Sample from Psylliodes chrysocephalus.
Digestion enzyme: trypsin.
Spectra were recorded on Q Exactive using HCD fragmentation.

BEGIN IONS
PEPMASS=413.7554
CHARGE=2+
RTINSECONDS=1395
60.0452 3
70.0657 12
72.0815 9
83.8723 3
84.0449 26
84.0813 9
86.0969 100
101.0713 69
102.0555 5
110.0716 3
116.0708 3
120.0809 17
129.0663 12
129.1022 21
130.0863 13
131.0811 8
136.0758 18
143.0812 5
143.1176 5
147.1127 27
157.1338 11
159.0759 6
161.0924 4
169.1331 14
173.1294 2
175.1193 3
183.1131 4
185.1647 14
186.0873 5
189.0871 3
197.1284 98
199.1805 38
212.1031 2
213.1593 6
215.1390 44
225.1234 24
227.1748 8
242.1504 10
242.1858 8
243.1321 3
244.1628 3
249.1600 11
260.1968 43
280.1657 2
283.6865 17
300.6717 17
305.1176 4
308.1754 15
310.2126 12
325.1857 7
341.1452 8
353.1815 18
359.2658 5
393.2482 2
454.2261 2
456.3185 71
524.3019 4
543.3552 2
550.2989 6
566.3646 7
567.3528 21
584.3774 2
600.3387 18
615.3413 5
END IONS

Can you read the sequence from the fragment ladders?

At charge 2+, a precursor m/z of 413.7554 gives a neutral mass of 825.496 Da.

y series read C-terminus first; origin at water plus a proton (19.018):
y1 147.1127: +128.0949 = K
y2 260.1968: +113.0841 = L/I
y3 359.2658: +99.0690 = V
y4 456.3185: +97.0527 = P
y5 584.3774: +128.0589 = Q
Taking the last y ion from MH+ leaves 242.13 = a gap that fits E + L/I, or K + N (order open)

That gives [242.13 Da]QPVLK; these steps do not settle the rest. I and L are not distinguished.

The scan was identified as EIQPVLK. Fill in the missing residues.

EI accounts for the 242.13 gap (calc. 242.127).
Calculated mass 825.496 Da; observed 825.496 Da.

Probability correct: 98%
Assignments: 147.1127 = y1, 260.1968 = y2, 359.2658 = y3, 456.3185 = y4, 584.3774 = y5, 243.1321 = b2, 129.1022 = y1-H2O, 130.0863 = y1-NH3, 242.1858 = y2-H2O, 567.3528 = y5-NH3, 225.1234 = b2-H2O, 353.1815 = b3-H2O, 102.0555 = a1, 215.1390 = a2, 169.1331 = int(PV-CO), 185.1647 = int(VL-CO), 197.1284 = int(PV), 213.1593 = int(VL), 242.1504 = int(IQ), 310.2126 = int(PVL), 325.1857 = int(QPV), 70.0657 = Imm-P, 72.0815 = Imm-V, 84.0449 = Imm-E-H2O, 84.0813 = Imm-K-NH3, 86.0969 = Imm-L/I, 101.0713 = Imm-Q